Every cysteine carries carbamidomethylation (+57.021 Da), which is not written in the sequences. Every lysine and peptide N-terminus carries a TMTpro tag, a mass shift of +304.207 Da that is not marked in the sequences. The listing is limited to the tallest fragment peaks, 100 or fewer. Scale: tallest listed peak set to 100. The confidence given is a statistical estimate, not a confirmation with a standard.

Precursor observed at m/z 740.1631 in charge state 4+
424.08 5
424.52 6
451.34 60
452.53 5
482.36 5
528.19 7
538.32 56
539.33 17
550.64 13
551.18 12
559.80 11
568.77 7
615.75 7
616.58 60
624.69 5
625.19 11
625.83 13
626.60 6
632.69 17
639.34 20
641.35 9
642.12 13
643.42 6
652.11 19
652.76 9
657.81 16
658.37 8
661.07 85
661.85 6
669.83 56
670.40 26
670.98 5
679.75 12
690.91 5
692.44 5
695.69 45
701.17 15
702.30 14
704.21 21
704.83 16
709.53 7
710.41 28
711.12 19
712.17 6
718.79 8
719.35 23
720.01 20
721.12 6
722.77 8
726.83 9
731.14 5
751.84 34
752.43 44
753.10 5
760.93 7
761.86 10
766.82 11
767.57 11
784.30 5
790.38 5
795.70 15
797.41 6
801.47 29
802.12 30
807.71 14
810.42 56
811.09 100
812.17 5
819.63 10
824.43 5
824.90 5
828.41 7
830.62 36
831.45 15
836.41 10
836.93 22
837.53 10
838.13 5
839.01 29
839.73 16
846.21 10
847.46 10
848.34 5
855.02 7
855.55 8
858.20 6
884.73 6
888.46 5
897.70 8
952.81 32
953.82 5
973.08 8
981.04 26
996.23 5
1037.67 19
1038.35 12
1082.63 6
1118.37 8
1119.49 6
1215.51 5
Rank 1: GLGSDLDSSLASLVGNLGISGTTSK
Probability correct: 0.99
Competing matches: nothing close
Modified residues: only the fixed ones; Chemical formula: C114[13C]14H219N29[15N]4O45; Theoretical neutral mass: 2956.6214 Da; Matched intensity: 34%; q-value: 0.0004; Protein match: Clathrin coat assembly protein AP180 (Snap91, Q61548); Protein positions: 750-774; Observed mass: 2956.623 Da
What each peak is: [(661.07, "b11 2+"), (451.34, "y1"), (538.32, "y2"), (669.83, "y11 2+"), (810.42, "b14 2+"), (751.84, "b13-H2O 2+"), (952.81, "b17 2+"), (839.01, "b15 2+"), (981.04, "b18 2+"), (719.35, "y12 2+"), (639.34, "y3"), (539.33, "y2 iso1"), (819.63, "y14 2+"), (847.46, "b6"), (641.35, "y10 2+"), (855.02, "y15 2+"), (760.93, "b13 2+"), (797.41, "y5"), (452.53, "y1 iso1"), (848.34, "b6 iso1")]

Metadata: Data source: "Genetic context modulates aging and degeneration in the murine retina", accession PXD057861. The sample is from Mus musculus. Sample conditions: material: retina; mixed conditions: nine mouse strains at 4, 12 and 18 months, both sexes, plus pooled carrier channel. Proteolytic enzyme: trypsin. Spectra from Orbitrap Eclipse, fragmentation method CID. Fragment m/z values are accurate only to about 0.5.